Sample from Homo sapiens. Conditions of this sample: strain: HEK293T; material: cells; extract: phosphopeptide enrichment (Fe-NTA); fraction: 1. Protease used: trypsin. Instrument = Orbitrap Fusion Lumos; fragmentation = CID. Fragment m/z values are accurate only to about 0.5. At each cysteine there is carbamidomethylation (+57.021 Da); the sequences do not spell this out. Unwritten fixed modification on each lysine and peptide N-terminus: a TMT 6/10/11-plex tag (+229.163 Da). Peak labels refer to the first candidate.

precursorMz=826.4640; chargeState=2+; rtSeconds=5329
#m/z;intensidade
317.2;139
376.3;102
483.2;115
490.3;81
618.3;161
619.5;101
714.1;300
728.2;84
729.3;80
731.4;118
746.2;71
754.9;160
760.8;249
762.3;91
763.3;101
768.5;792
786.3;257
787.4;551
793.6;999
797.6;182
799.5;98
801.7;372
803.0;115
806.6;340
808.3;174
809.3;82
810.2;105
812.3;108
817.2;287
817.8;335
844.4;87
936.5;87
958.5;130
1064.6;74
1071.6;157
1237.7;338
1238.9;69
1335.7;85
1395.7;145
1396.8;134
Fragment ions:
y9-H3PO4	1237.7
parent-H2O++	817.8
b5	808.3
y3	618.3
y7	1071.6
b1	317.2
y6	958.5
y4	731.4
b3-H3PO4	483.2
y1	376.3
y5	844.4
b7-H3PO4	936.5
y9	1335.7
b5 13C	809.3
y2	490.3
b8-H3PO4	1064.6
Best match: SPS(+79.97)LNLLQNK - 0.95
Modifications: phosphorylation on S3; Precursor error: +1.4 ppm; Bonds covered: 8 of 9; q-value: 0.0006; Source protein: Receptor-interacting serine/threonine-protein kinase 2 (RIPK2, O43353); Residues: 529-538; Organism: Homo sapiens; Residues whose order the peaks leave open: P2-S3